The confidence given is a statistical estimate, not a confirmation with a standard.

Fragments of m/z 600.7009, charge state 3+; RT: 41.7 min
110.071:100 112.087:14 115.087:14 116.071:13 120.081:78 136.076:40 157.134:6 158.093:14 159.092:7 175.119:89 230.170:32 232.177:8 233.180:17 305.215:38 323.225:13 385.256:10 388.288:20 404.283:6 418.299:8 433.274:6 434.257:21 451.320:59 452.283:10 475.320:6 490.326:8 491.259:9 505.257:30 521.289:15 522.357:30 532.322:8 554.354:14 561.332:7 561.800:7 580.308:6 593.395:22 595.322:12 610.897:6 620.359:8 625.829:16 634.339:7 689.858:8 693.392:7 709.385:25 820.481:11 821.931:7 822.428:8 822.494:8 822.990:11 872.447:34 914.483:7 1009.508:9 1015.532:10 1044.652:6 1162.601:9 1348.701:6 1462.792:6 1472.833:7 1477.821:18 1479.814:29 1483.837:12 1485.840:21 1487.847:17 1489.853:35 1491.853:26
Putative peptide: [TMTpro]-ELK[TMTpro]QLYLER (99%)
PTMs: a TMTpro tag on the N-terminus and a TMTpro tag on K3; Calculated monoisotopic mass: 1799.0802 Da; Precursor mass error: +0.4 ppm; Intensity explained: 22%; Bond coverage: 5 of 8; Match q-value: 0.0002
Annotation:
110.071 100 ?
112.087 14 imm(R-NH3)
115.087 14 ?
116.071 13 ?
120.081 78 ?
136.076 40 imm(Y)
157.134 6 ?
158.093 14 y1-NH3
159.092 7 ?
175.119 89 y1
230.170 32 ?
232.177 8 ?
233.180 17 ?
305.215 38 whole tag
323.225 13 ?
385.256 10 ?
388.288 20 ?
404.283 6 ?
418.299 8 ?
433.274 6 ?
434.257 21 b1
451.320 59 ?
452.283 10 ?
475.320 6 ?
490.326 8 b3(2+)
491.259 9 ?
505.257 30 ?
521.289 15 ?
522.357 30 ?
532.322 8 ?
554.354 14 b4(2+)
561.332 7 ?
561.800 7 ?
580.308 6 y4
593.395 22 ?
595.322 12 ?
610.897 6 b5(2+)
620.359 8 ?
625.829 16 ?
634.339 7 ?
689.858 8 ?
693.392 7 y5
709.385 25 ?
820.481 11 ?
821.931 7 ?
822.428 8 ?
822.494 8 ?
822.990 11 ?
872.447 34 ?
914.483 7 ?
1009.508 9 ?
1015.532 10 ?
1044.652 6 ?
1162.601 9 ?
1348.701 6 ?
1462.792 6 ?
1472.833 7 ?
1477.821 18 ?
1479.814 29 ?
1483.837 12 ?
1485.840 21 ?
1487.847 17 ?
1489.853 35 ?
1491.853 26 ?

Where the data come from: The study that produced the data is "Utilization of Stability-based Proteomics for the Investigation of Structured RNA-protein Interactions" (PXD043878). The sample comes from Homo sapiens. Recorded for this sample: strain: LNCaP; material: nuclear lysate. The peptides result from digestion with trypsin. Instrument = Orbitrap Exploris 480; fragmentation = HCD.